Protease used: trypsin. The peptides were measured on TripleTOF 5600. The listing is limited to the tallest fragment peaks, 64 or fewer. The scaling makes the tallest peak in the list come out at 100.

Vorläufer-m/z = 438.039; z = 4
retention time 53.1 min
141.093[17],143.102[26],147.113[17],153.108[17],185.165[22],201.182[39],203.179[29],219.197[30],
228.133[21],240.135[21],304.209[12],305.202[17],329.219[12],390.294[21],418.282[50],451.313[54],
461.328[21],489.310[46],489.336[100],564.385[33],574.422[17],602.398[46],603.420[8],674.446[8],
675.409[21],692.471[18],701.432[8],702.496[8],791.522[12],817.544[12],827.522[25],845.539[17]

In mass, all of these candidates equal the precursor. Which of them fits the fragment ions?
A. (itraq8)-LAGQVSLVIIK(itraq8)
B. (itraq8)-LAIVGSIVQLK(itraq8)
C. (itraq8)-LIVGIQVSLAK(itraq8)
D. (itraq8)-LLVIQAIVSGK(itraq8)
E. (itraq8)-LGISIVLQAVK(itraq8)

B
Matches among the b and y ions: 5 for A, 8 for B, 2 for C, 2 for D and 3 for E.

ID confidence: very high, 99%
Fragment annotation: 228.133 VQ internal, 390.294 a(1), 418.282 b(1), 451.313 y(1), 461.328 a(2), 489.336 b(2), 564.385 y(2), 574.422 a(3), 602.398 b(3), 674.446 y(3)-H2O, 675.409 y(3)-NH3, 692.471 y(3), 791.522 y(4), 817.544 a(6), 827.522 b(6)-H2O, 845.539 b(6)